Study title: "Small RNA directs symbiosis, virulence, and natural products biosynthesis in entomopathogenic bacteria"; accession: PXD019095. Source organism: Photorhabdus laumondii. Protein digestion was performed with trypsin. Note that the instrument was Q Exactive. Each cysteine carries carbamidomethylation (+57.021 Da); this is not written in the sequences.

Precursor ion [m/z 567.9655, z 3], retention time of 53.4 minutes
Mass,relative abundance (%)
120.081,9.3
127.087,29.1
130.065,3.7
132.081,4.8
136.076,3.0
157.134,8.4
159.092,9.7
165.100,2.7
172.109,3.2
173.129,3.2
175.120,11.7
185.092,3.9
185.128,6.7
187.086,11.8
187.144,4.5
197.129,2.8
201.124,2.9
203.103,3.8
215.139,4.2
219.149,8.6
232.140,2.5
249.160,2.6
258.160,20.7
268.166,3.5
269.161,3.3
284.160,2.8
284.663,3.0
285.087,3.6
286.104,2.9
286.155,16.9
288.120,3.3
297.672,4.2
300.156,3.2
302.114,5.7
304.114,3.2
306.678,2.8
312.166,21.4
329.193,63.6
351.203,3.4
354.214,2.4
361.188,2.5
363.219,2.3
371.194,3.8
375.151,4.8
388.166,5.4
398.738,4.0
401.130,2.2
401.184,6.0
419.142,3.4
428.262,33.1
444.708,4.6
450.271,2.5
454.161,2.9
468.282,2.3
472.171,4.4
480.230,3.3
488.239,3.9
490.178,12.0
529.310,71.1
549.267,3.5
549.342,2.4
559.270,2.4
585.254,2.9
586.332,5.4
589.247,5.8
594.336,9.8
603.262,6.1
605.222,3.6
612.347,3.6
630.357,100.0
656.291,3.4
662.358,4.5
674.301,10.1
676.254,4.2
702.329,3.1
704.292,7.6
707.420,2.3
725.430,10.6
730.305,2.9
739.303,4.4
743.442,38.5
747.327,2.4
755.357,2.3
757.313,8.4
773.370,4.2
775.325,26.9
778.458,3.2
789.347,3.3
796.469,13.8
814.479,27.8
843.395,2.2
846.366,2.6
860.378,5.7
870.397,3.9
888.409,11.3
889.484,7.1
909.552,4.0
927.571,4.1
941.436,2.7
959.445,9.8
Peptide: VWDSTDALALTTVPGR
Match confidence: high
Calculated monoisotopic mass: 1700.8733 Da
Error: +0.8 ppm
Bonds covered: 12 of 15
Protein match: Dihydrolipoyl dehydrogenase (lpdA, A0A6L9JLU2)
Organism: Photorhabdus laumondii
Observed mass: 1700.875 Da
Residues whose order the peaks leave open: V1-W2, S4-D6
Peak labels:
- 630.357: y6
- 529.310: y5
- 329.193: y3
- 743.442: y7
- 428.262: y4
- 814.479: y8
- 775.325: b7
- 312.166: y3-NH3
- 258.160: a2
- 286.155: b2
- 796.469: y8-H2O
- 175.120: y1
- 888.409: b8
- 725.430: y7-H2O
- 959.445: b9
- 159.092: imm W
- 757.313: b7-H2O
- 157.134: internal AL-CO
- 704.292: b6
- 185.128: internal AL
- 401.184: b3
- 302.114: internal WD
- 375.151: internal STDA
- 187.144: internal LT-CO
- 215.139: internal LT
- 927.571: y9
- 398.738: y8-H2O(2+)
- 909.552: y9-H2O
- 870.397: b8-H2O
- 185.092: internal TT-H2O
- 203.103: internal TT
- 371.194: internal DALA
- 612.347: y6-H2O
- 419.142: internal DSTD
- 288.120: internal TDA
- 300.156: internal DAL
- 173.129: internal TV-CO
- 304.114: internal DST
- 286.104: internal DST-H2O
- 201.124: internal TV
- 306.678: y6-H2O(2+)
- 197.129: internal VP
- 941.436: b9-H2O
- 165.100: y3(2+)
- 232.140: y2
- 747.327: a7
- 363.219: y7-H2O(2+)